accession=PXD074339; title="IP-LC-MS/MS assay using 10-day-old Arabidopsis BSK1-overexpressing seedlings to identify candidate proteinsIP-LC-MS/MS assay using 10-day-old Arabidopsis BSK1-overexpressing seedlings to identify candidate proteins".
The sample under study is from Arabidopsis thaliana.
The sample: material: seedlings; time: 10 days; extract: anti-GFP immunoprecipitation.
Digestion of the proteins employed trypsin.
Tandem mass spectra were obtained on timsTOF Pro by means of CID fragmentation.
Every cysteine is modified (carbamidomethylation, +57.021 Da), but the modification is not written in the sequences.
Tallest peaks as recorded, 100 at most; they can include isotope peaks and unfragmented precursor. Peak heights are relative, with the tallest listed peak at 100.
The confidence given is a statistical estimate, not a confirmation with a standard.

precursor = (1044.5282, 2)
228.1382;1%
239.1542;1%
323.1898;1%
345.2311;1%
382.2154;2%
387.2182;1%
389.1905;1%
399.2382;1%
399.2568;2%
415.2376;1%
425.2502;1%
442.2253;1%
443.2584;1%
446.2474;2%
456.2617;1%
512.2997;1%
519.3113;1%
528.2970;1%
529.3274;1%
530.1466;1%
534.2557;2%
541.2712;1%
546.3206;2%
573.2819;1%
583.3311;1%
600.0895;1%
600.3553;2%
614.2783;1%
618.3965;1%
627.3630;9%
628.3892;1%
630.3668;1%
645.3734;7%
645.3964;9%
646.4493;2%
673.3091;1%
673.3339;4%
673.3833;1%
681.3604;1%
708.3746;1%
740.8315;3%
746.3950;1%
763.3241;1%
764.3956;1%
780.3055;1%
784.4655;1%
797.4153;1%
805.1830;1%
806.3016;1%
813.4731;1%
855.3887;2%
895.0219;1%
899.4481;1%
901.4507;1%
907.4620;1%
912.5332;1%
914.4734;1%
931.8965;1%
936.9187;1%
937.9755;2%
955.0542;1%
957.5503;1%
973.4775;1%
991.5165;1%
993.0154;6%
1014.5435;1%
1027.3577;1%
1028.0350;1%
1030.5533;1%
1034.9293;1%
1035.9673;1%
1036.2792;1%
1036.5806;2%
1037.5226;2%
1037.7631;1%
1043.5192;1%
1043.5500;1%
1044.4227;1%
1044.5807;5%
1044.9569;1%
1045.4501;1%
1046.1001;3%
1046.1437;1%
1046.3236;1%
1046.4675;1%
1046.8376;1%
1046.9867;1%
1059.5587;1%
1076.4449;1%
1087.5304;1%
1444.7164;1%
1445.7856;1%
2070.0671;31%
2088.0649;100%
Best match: QKAAFVPASESAIDTSYFR
Assignment confidence: toss-up, 60%
Neutral mass: 2087.042 Da
Ion assignments:
673.3339 → y5
901.4507 → y7
399.2382 → b4
645.3734 → b6
813.4731 → b8
708.3746 → b14^2
239.1542 → b2-18
382.2154 → b4-17
528.2970 → b5-18
627.3630 → b6-18